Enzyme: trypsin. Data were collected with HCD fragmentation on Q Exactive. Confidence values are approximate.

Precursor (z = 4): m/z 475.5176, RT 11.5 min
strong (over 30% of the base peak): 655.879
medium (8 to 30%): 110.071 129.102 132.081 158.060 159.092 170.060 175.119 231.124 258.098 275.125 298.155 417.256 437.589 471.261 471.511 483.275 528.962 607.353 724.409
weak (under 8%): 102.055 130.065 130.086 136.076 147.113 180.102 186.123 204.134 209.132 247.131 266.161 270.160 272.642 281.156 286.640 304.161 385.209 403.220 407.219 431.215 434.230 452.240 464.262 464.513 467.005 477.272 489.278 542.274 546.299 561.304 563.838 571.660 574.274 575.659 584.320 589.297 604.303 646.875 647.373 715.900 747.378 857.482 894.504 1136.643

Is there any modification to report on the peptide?
No.

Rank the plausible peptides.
{"WKHHPSIRPTLEGGKR": 0.99}

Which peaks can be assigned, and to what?
- imm E, 102.06
- imm H, 110.07
- imm W, 159.09
- y1, 175.12
- internal GK, 186.12
- y4^2, 209.13
- internal HH-CO, 247.13
- internal KH, 266.16
- internal HH, 275.13
- b4-NH3^2, 286.64
- b2-NH3, 298.16
- internal KHH, 403.22
- y4, 417.26
- b3-H2O, 434.23
- y12^3, 437.59
- b3, 452.24
- p-NH3^4, 471.26
- p-NH3^4 iso1, 471.51
- y13^3, 483.28
- y14^3, 528.96
- y5, 546.30
- b9-H2O^2, 561.30
- y10^2, 563.84
- y15^3, 571.66
- b4, 589.30
- y11^2, 607.35
- y12-H2O^2, 646.88
- y12-NH3^2, 647.37
- y12^2, 655.88
- y13-NH3^2, 715.90
- y13^2, 724.41
- y8, 857.48

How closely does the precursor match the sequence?
The computed m/z is 475.5170; the error is therefore +1.3 ppm.

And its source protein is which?
Electron transfer flavoprotein-ubiquinone oxidoreductase, mitochondrial (ETFDH, Q16134), residues 343 to 358.

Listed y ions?
y1, y4, y5, y8, y10, y11, y12, y13, y14 and y15.